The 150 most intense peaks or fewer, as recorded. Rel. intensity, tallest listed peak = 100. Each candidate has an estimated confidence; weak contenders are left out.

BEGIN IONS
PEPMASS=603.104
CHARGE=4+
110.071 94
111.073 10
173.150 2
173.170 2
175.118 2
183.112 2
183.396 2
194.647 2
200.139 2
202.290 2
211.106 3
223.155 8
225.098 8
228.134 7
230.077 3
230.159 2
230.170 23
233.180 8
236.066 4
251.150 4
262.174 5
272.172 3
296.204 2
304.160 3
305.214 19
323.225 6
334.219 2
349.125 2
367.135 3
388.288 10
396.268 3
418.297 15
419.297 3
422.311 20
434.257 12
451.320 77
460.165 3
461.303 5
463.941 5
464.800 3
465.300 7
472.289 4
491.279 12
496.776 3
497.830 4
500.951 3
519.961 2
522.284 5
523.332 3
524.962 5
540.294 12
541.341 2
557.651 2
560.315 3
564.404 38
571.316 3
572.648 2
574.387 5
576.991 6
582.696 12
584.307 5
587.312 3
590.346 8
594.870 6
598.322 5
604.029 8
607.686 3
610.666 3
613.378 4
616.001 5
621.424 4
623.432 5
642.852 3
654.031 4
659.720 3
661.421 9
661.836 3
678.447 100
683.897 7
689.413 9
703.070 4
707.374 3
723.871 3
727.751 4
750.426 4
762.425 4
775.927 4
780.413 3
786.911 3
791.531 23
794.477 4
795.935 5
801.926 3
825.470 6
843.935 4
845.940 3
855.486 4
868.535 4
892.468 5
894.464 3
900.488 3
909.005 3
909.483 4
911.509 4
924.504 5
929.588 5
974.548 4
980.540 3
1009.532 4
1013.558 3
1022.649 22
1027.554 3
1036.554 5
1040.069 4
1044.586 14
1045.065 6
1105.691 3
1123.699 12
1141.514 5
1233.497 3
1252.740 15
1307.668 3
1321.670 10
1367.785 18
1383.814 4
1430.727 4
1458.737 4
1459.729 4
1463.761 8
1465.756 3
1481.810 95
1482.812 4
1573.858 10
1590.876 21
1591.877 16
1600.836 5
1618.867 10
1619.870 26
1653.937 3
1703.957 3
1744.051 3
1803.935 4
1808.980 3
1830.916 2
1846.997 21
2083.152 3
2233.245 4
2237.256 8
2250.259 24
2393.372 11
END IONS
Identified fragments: y1 = 451.320; y2 = 564.404; y3 = 678.447; y4 = 791.531; y4++ = 396.268; y5++ = 464.800; b1 = 434.257; b2 = 491.279; b3 = 590.346; b4 = 1022.649; b5 = 1123.699; b6 = 1252.740; b7++ = 683.897; b8 = 1481.810; b9 = 1618.867; b9+++ = 540.294; b11+++ = 616.001; y3-NH3 = 661.421; b5-H2O = 1105.691; a9 = 1590.876; internal-IN-CO = 200.139; internal-HI-CO = 223.155; internal-IN = 228.134; internal-ND = 230.077; internal-HI = 251.150; internal-NDH = 367.135; internal-TEND = 460.165; Imm-H = 110.071; whole tag = 305.214; Imm-H iso1 = 111.073; b8 iso1 = 1482.812; a9 iso1 = 1591.877
Putative peptide: [TMTpro]-EGVK[TMTpro]TENDHINLK[TMTpro] (prob. 0.99)
Molecular formula: C87[13C]21H180N22[15N]6O32
Calculated monoisotopic mass: 2408.3845 Da
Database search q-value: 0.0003
Observed mass: 2408.387 Da
Stretches of unproven order: none

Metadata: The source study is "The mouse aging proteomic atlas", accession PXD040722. The sample material stems from Mus musculus. The sample: strain: C57BL/6J; genotype: wild type; mixed in run: ages 6, 15, 24 and 30 months. Digestion of the proteins employed trypsin. Note that the instrument was Orbitrap Fusion Lumos.